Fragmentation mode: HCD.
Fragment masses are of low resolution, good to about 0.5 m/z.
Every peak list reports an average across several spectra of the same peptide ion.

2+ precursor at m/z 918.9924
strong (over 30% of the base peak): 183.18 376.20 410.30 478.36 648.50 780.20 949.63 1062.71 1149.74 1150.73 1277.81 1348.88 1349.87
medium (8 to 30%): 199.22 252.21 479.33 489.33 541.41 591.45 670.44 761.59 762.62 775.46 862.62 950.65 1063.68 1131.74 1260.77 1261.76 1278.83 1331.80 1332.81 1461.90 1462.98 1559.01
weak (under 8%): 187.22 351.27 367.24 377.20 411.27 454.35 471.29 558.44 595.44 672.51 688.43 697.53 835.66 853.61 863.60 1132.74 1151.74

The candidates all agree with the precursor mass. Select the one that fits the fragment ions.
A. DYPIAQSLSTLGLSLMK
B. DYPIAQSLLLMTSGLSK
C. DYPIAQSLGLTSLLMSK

Best fit: A
Count the b and y ions that match: 17 for A, 12 for B and 14 for C.

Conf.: 0.99
Labelled peaks:
ion	m/z
b3	376.20
b3 iso1	377.20
b4-H2O	471.29
y4	478.36
b4	489.33
y5	591.45
y6	648.50
b6-H2O	670.44
b6	688.43
y7	761.59
y7 iso1	762.62
b7	775.46
y15^2	780.20
y8	862.62
y8 iso1	863.60
y9	949.63
y9 iso1	950.65
y10	1062.71
y10 iso1	1063.68
y11-H2O	1131.74
y11	1149.74
y11 iso1	1150.73
y12-NH3	1260.77
y12-NH3 iso1	1261.76
y12	1277.81
y12 iso1	1278.83
y13-NH3 or a13	1331.80
y13	1348.88
y13 iso1	1349.87
y14	1461.90
y14 iso1	1462.98
y15	1559.01